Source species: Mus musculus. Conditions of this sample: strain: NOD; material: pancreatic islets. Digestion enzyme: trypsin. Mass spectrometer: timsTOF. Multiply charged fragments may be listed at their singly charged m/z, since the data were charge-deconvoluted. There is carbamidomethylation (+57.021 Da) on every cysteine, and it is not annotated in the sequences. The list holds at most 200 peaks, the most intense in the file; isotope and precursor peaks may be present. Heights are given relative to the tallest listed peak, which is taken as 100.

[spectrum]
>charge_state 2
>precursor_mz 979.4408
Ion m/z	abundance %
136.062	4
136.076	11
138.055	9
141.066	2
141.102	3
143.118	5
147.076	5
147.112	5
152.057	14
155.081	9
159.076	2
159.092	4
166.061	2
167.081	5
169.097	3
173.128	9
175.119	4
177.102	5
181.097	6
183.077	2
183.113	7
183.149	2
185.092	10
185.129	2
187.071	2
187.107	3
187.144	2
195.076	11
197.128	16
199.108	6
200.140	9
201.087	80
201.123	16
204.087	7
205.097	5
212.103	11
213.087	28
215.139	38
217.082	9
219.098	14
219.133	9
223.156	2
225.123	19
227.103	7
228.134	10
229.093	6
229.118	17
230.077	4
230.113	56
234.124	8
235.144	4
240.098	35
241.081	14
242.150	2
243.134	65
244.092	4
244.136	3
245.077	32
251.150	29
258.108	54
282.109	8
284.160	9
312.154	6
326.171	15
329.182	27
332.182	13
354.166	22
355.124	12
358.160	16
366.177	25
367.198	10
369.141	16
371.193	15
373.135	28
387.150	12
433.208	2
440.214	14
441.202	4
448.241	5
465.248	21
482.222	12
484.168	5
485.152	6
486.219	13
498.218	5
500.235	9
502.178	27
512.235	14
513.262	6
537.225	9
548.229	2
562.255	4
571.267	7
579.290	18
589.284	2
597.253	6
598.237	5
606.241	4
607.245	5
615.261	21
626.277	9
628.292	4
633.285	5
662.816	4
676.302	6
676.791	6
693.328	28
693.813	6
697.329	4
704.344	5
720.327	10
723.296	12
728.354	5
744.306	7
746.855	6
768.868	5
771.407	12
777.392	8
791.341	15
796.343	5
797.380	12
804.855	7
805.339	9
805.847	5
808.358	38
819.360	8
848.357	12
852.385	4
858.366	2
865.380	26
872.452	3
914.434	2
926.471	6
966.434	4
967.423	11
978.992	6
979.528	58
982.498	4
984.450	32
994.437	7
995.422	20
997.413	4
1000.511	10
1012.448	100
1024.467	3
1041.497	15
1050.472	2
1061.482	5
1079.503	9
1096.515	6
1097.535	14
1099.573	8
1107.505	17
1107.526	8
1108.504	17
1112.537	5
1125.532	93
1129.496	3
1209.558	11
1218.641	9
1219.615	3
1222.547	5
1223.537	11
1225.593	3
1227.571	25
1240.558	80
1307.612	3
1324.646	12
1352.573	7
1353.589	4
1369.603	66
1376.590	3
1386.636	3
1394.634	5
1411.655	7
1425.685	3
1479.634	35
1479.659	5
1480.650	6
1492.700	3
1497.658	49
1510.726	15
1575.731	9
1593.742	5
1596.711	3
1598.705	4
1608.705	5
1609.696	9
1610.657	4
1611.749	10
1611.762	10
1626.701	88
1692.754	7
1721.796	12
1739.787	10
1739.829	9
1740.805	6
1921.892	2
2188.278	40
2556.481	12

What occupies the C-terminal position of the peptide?
A, alanine.

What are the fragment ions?
b9 1012.448 | b10 1125.532 | b14 1626.701 | b11 1240.558 | y2-H2O 201.087 | b12 1369.603 | int EL 243.134 | int EQ-CO 230.113 | int EQ 258.108 | b13 1497.658 | int EL-CO 215.139 | b7 808.358 | int EQ-H2O 240.098 | a9 984.450 | int DE 245.077 | b2 251.150 | int DEQ 373.135 | b6 693.328 | int DEQE 502.178 | b8 865.380 | b3 366.177 | b4 465.248 | b9-NH3 995.422 | int EL-H2O 225.123 | b5 579.290 | b10-NH3 1108.504 | int LD 229.118 | int EQE-H2O 369.141 | int LD-CO 201.123 | int LDE 358.160 | int QEL 371.193 | y2 219.098 | a10 1097.535 | int LDEQ 486.219 | y3 332.182 | int DEQ-H2O 355.124 | int EQE 387.150 | b8-NH3 848.357 | b11-NH3 1223.537 | b15 1739.787 | b14-NH3^2 805.339 | int EQEL 500.235 | int DE-CO 217.082 | b14-H2O+i 1609.696 | b10-H2O 1107.526 | b9-H2O 994.437 | y5-H2O 571.267 | b12-NH3 1352.573 | b14-H2O^2 804.855 | b13-H2O+i 1480.650 | b12-NH3^2 676.791 | int NN 229.093 | b15+i 1740.805 | b6-NH3 676.302 | b13-H2O 1479.659 | b11-H2O 1222.547 | b14-NH3^2+i 805.847 | b9-NH3^2 498.218 | int GF-CO 177.102 | int GF 205.097 | b14-H2O 1608.705 | int ND 230.077 | a14 1598.705 | int EL+i 244.136 | y5 589.284 | a2 223.156 | int DGFL 433.208

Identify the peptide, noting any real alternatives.
LHDVNNDGFLDEQELEA
Posterior probability: 0.99